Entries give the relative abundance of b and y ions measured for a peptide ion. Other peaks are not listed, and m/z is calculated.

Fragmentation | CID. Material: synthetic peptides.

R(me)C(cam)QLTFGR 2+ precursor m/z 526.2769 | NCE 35
pic 175.119 intensité 31 (y1)
pic 232.140 intensité 10 (y2)
pic 240.632 intensité 3 (y4++)
pic 286.652 intensité 22 (b4++)
pic 297.174 intensité 1 (y5++)
pic 331.155 intensité 10 (b2)
pic 337.176 intensité 10 (b5++)
pic 361.203 intensité 2 (y6++)
pic 379.209 intensité 31 (y3)
pic 410.710 intensité 2 (b6++)
pic 439.221 intensité 5 (b7++)
pic 441.219 intensité 31 (y7++)
pic 459.213 intensité 26 (b3)
pic 480.257 intensité 77 (y4)
pic 572.297 intensité 47 (b4)
pic 593.341 intensité 49 (y5)
pic 673.345 intensité 100 (b5)
pic 721.399 intensité 62 (y6)
pic 820.413 intensité 83 (b6)
pic 877.435 intensité 98 (b7)
pic 881.430 intensité 88 (y7)

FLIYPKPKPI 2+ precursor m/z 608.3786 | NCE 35
pic 229.155 intensité 22 (y2)
pic 261.160 intensité 37 (b2)
pic 340.229 intensité 7 (y6++)
pic 357.250 intensité 1 (y3)
pic 374.244 intensité 27 (b3)
pic 421.760 intensité 16 (y7++)
pic 454.302 intensité 10 (y4)
pic 478.302 intensité 39 (y8++)
pic 494.305 intensité 2 (b8++)
pic 534.844 intensité 8 (y9++)
pic 537.307 intensité 11 (b4)
pic 542.831 intensité 18 (b9++)
pic 582.397 intensité 7 (y5)
pic 679.450 intensité 100 (y6)
pic 762.455 intensité 3 (b6)
pic 842.513 intensité 61 (y7)
pic 859.508 intensité 1 (b7)
pic 955.598 intensité 44 (y8)
pic 987.603 intensité 45 (b8)

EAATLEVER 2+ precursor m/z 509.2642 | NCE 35
pic 175.119 intensité 8 (y1)
pic 201.087 intensité 6 (b2)
pic 272.124 intensité 5 (b3)
pic 304.162 intensité 31 (y2)
pic 323.182 intensité 1 (y5++)
pic 373.172 intensité 4 (b4)
pic 373.706 intensité 12 (y6++)
pic 403.230 intensité 50 (y3)
pic 409.224 intensité 12 (y7++)
pic 444.743 intensité 3 (y8++)
pic 486.256 intensité 13 (b5)
pic 532.273 intensité 100 (y4)
pic 615.298 intensité 4 (b6)
pic 645.357 intensité 88 (y5)
pic 714.367 intensité 4 (b7)
pic 746.404 intensité 19 (y6)
pic 817.441 intensité 13 (y7)
pic 843.409 intensité 2 (b8)
pic 888.479 intensité 2 (y8)

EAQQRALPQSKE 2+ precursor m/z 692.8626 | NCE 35
pic 276.155 intensité 3 (y2)
pic 363.187 intensité 7 (y3)
pic 399.217 intensité 3 (b7++)
pic 491.246 intensité 2 (y4)
pic 528.793 intensité 4 (y9++)
pic 555.289 intensité 3 (b10++)
pic 588.299 intensité 51 (y5)
pic 592.823 intensité 4 (y10++)
pic 613.305 intensité 5 (b5)
pic 619.336 intensité 4 (b11++)
pic 628.341 intensité 13 (y11++)
pic 684.342 intensité 15 (b6)
pic 772.420 intensité 2 (y7)
pic 797.426 intensité 100 (b7)
pic 894.479 intensité 2 (b8)
pic 928.521 intensité 2 (y8)
pic 1022.538 intensité 14 (b9)
pic 1056.580 intensité 2 (y9)
pic 1109.570 intensité 9 (b10)

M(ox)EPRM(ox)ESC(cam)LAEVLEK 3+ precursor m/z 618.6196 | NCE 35
pic 195.123 intensité 3 (y3++)
pic 276.155 intensité 3 (y2)
pic 277.085 intensité 10 (b2)
pic 339.141 intensité 1 (b5++)
pic 344.697 intensité 1 (y6++)
pic 389.239 intensité 7 (y3)
pic 401.239 intensité 4 (y7++)
pic 403.662 intensité 4 (b6++)
pic 447.178 intensité 15 (b7++)
pic 481.255 intensité 5 (y8++)
pic 488.308 intensité 10 (y4)
pic 524.771 intensité 6 (y9++)
pic 527.194 intensité 21 (b8++)
pic 530.239 intensité 5 (b4)
pic 583.736 intensité 18 (b9++)
pic 589.292 intensité 2 (y10++)
pic 683.775 intensité 14 (b11++)
pic 688.388 intensité 55 (y6)
pic 733.310 intensité 10 (b12++)
pic 740.860 intensité 2 (y12++)
pic 789.387 intensité 81 (y13++)
pic 789.852 intensité 100 (b13++)
pic 801.472 intensité 29 (y7)
pic 806.317 intensité 4 (b6)
pic 853.908 intensité 7 (y14++)
pic 893.349 intensité 4 (b7)
pic 961.502 intensité 14 (y8)
pic 1048.534 intensité 3 (y9)
pic 1053.380 intensité 3 (b8)

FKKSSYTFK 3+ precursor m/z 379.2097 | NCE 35
pic 147.113 intensité 22 (y1)
pic 246.152 intensité 17 (b4++)
pic 276.171 intensité 26 (b2)
pic 279.650 intensité 4 (y4++)
pic 289.668 intensité 9 (b5++)
pic 294.181 intensité 22 (y2)
pic 366.682 intensité 22 (y6++)
pic 371.200 intensité 26 (b6++)
pic 395.229 intensité 57 (y3)
pic 404.266 intensité 17 (b3)
pic 421.724 intensité 35 (b7++)
pic 430.729 intensité 78 (y7++)
pic 491.298 intensité 9 (b4)
pic 494.777 intensité 100 (y8++)
pic 558.292 intensité 17 (y4)
pic 645.324 intensité 9 (y5)
pic 732.356 intensité 9 (y6)
pic 741.393 intensité 4 (b6)
pic 842.441 intensité 4 (b7)
pic 860.451 intensité 4 (y7)